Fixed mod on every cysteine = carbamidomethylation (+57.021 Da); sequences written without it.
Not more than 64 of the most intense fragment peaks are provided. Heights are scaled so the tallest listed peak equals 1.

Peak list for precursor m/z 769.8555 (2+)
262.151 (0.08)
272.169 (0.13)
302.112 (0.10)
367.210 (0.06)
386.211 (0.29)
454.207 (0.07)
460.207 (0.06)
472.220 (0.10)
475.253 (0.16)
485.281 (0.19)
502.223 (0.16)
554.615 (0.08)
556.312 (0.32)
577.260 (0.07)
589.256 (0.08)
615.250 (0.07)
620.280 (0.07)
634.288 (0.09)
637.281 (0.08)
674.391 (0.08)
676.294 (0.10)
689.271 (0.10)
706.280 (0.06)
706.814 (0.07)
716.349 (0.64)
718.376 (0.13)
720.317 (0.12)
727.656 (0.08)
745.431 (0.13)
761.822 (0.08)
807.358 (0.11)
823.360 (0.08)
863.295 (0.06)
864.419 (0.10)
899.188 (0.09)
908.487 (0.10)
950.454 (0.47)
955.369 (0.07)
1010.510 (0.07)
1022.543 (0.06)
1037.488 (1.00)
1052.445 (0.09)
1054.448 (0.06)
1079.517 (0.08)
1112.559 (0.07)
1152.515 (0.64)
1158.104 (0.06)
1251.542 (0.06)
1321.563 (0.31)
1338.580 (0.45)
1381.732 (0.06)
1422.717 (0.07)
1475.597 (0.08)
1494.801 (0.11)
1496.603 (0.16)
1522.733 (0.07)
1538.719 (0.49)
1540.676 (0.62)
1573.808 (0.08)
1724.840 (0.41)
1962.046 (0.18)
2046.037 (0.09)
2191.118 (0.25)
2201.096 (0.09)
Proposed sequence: VTWDSSFCAVNPR [99%]
PTMs: only the fixed ones
Calculated mass: 1537.6984 Da
Intensity explained: 48%
Cleavages seen: 11 of 12
Source protein: Coronin-1C (CORO1C, Q9ULV4)
Protein positions: 32-44
Species: Homo sapiens
Measured neutral mass: 1537.696 Da
Interpreted peaks: 272.17 (y2); 302.11 (int WD); 386.21 (y3); 485.28 (y4); 502.22 (b4); 556.31 (y5); 589.26 (b5); 676.29 (b6); 716.35 (y6); 720.32 (y12^2); 823.36 (b7); 950.45 (y8); 1037.49 (y9); 1054.45 (b9); 1152.52 (y10); 1321.56 (y11-NH3); 1338.58 (y11)

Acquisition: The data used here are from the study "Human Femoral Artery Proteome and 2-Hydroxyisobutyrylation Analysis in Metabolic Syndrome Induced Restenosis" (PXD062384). The sample is from Homo sapiens. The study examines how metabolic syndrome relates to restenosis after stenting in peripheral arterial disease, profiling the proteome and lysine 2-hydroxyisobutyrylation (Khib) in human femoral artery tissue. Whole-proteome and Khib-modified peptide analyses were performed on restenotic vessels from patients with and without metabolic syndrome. Digested with trypsin. Tandem mass spectra were obtained on timsTOF Pro. The software merged each recognised isotope cluster into one peak at charge 1.